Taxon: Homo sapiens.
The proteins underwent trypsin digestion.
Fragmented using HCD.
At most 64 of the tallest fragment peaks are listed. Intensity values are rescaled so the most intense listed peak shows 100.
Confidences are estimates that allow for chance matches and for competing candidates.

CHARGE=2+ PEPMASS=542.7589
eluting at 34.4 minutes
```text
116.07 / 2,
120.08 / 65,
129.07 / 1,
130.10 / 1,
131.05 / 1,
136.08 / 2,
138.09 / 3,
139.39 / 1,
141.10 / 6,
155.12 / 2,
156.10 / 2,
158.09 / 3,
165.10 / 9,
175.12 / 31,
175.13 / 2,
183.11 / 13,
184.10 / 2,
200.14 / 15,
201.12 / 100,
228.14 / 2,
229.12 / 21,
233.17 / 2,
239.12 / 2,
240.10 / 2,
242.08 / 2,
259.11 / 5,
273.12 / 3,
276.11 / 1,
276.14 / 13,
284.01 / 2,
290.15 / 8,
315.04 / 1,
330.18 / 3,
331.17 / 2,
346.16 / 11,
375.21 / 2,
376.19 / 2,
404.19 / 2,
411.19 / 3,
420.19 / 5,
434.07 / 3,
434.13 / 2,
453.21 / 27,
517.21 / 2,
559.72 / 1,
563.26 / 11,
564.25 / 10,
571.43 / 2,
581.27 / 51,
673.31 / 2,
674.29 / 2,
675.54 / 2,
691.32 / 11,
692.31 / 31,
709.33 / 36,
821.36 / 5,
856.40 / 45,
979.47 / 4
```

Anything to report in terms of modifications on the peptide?
Yes. On the peptide: deamidation on N1.

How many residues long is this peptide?
The peptide has 8 residues.

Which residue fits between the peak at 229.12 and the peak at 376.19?
Peak-to-peak difference 147.07; matches phenylalanine (F), residue mass 147.07.

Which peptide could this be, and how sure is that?
N[+0.9840]LFQQYDR, 0.99

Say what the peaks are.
{"Imm-F": 120.08, "Imm-Y": 136.08, "y1-NH3+": 158.09, "y1+": 175.12, "a2+": 201.12, "b2+": 229.12, "y2-NH3+": 273.12, "int. FQ": 276.14, "y2+": 290.15, "y5-H2O++": 346.16, "b3+": 376.19, "int. FQQ": 404.19, "y6-NH3++": 420.19, "y3+": 453.21, "y4-H2O+": 563.26, "y4-NH3+": 564.25, "y4+": 581.27, "y5-H2O+": 691.32, "y5-NH3+": 692.31, "y5+": 709.33, "y6+": 856.40}

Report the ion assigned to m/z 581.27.
The annotation at m/z 581.27 is y4+, which stands for the last 4 residues (QYDR), charge 1+.

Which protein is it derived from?
Peflin (PEF1, Q9UBV8), residues 188 to 195.